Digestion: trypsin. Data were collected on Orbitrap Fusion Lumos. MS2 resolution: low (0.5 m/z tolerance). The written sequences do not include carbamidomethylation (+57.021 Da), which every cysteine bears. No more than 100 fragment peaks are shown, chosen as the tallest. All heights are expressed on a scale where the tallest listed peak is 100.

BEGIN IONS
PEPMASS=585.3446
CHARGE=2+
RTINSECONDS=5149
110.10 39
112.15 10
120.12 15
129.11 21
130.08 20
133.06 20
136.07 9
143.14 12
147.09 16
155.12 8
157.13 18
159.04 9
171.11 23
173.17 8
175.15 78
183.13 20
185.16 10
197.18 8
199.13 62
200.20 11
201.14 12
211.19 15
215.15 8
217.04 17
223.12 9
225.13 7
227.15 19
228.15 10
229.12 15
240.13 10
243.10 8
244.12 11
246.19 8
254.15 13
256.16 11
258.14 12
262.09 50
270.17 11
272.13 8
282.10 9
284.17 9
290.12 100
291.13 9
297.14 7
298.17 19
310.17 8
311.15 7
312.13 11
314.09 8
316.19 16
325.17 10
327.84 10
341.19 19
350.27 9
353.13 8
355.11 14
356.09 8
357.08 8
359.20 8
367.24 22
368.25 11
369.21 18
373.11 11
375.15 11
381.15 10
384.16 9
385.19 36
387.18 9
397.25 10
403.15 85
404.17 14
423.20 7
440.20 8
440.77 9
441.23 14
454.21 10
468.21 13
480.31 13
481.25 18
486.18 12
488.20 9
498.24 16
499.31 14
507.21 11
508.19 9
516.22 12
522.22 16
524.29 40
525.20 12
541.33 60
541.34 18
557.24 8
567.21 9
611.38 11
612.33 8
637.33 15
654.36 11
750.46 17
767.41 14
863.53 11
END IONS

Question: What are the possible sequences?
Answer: CELLIPIRR (0.95)

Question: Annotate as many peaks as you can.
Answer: 290.12 [b2] | 403.15 [b3] | 175.15 [y1] | 541.33 [y4] | 262.09 [a2] | 524.29 [y4-NH3] | 385.19 [b3-H2O] | 133.06 [a1] | 157.13 [y1-H2O] | 750.46 [y6-NH3] | 404.17 [b3 M+1] | 525.20 [y4-NH3 M+1] | 516.22 [b4] | 375.15 [a3] | 863.53 [y7-NH3] | 654.36 [y5] | 327.84 [y5^2] | 272.13 [b2-H2O] | 314.09 [y2-NH3]